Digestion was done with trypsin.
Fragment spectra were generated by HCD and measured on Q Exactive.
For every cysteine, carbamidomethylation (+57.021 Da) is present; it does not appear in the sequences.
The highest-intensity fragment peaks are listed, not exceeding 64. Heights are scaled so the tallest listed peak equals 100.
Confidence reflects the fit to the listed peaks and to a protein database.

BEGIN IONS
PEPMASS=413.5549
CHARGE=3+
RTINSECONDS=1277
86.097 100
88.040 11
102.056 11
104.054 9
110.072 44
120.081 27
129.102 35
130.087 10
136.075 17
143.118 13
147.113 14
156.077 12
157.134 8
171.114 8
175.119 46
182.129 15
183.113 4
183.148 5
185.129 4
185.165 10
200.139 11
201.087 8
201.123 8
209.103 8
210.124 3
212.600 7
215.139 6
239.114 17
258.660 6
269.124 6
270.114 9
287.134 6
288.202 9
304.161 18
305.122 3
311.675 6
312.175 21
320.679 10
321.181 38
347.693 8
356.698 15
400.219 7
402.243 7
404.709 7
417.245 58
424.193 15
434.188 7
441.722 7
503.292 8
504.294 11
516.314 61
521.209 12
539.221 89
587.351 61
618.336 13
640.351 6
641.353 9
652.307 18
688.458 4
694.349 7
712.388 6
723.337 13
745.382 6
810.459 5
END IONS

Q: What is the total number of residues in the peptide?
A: 11 residues in total.

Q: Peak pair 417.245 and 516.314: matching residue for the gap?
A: The gap is 99.069, which matches valine (V), residue mass 99.068.

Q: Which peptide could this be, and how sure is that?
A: HTGQDLAVIER (99%)

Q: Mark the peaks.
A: y1 = 175.119, y2 = 304.161, y3 = 417.245, y4 = 516.314, y4^2 = 258.660, y5 = 587.351, b2 = 239.114, b4 = 424.193, b4^2 = 212.600, b5 = 539.221, b5^2 = 270.114, b6 = 652.307, b7 = 723.337, y2-NH3 = 287.134, y3-NH3 = 400.219, b5-H2O = 521.209, int. AV-CO = 143.118, int. LA-CO = 157.134, int. AV = 171.114, int. LA = 185.129, L/I immonium = 86.097, D immonium = 88.040, E immonium = 102.056, H immonium = 110.072